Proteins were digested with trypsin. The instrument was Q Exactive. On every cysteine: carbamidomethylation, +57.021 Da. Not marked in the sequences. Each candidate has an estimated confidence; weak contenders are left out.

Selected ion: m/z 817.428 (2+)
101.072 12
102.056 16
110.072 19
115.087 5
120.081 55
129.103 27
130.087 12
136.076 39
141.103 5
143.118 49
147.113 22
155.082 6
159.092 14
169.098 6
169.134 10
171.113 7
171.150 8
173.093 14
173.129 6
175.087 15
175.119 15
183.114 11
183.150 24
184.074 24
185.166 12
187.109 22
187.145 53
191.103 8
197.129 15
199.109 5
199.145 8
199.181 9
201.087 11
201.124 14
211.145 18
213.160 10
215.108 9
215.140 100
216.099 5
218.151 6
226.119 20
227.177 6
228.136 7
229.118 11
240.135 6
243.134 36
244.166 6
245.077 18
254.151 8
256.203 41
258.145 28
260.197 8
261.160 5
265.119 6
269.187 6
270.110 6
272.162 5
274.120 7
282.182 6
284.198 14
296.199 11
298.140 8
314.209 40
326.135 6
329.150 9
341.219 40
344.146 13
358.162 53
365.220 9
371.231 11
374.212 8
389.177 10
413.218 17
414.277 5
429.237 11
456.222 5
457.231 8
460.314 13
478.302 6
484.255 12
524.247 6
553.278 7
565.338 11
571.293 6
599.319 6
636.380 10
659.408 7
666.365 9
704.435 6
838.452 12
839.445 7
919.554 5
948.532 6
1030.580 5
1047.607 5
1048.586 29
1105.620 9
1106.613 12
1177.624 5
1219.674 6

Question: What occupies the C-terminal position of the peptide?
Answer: The residue is lysine (K).

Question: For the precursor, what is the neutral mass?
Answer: 1632.841 Da, calculated as (m/z − 1.00728) × 2.

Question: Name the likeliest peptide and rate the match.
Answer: IEDVEPIW[Oxidation]ASLFAK
Reliability: fairly high, 90%
Next best: none found

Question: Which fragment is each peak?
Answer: 147.113 y1, 218.151 y2, 365.220 y3, 478.302 y4, 565.338 y5, 636.380 y6, 838.452 y7, 1048.586 y9, 1177.624 y10, 243.134 b2, 358.162 b3, 457.231 b4, 129.103 y1-H2O, 130.087 y1-NH3, 201.124 y2-NH3, 1030.580 y9-H2O, 215.140 a2, 429.237 a4, 254.151 internal ASL-H2O, 272.162 internal ASL, 326.135 internal EDV-H2O, 344.146 internal EDV, 413.218 internal PIW[Oxidation], 484.255 internal PIW[Oxidation]A, 571.293 internal PIW[Oxidation]AS, 102.056 immonium E, 120.081 immonium F, 159.092 immonium W